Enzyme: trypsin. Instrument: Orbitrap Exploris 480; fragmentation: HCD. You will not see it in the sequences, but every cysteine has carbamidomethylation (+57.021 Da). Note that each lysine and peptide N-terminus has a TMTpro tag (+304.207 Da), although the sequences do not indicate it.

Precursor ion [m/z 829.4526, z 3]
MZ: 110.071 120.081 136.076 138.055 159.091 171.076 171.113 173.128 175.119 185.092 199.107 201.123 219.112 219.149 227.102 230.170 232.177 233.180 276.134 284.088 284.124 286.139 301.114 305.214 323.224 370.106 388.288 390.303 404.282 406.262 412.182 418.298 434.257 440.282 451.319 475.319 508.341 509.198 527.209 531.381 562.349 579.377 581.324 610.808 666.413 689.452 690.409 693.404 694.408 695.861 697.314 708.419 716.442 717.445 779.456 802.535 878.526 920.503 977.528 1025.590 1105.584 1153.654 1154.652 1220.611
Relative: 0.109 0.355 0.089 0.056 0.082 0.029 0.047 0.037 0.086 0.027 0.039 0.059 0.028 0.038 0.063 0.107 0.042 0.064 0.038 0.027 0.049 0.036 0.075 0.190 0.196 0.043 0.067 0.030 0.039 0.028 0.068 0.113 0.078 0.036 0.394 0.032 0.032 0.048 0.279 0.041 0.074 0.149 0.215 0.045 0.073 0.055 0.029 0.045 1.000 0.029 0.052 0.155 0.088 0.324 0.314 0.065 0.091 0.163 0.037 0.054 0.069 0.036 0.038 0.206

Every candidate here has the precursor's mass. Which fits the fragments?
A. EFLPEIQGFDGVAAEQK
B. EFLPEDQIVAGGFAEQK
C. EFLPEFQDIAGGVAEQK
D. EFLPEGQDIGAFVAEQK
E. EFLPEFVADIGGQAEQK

Option D. Per candidate, the matched b and y ions number 8 for A, 8 for B, 9 for C, 14 for D and 8 for E.

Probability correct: 99%
Assignments: 451.32 -> y1 | 579.38 -> y2 | 708.42 -> y3 | 779.46 -> y4 | 878.53 -> y5 | 1025.59 -> y6 | 1153.65 -> y8 | 434.26 -> b1 | 581.32 -> b2 | 694.41 -> b3 | 920.50 -> b5 | 977.53 -> b6 | 1105.58 -> b7 | 1220.61 -> b8 | 562.35 -> y2-NH3 | 690.41 -> y3-H2O | 406.26 -> a1 | 666.41 -> a3 | 171.11 -> int. IG | 199.11 -> int. PE-CO | 219.11 -> int. AF | 227.10 -> int. PE | 276.13 -> int. GAF | 284.12 -> int. PEG | 286.14 -> int. DIG | 301.11 -> int. GQD | 412.18 -> int. PEGQ | 527.21 -> int. PEGQD | 120.08 -> imm F | 305.21 -> cleaved tag | 1154.65 -> y8+i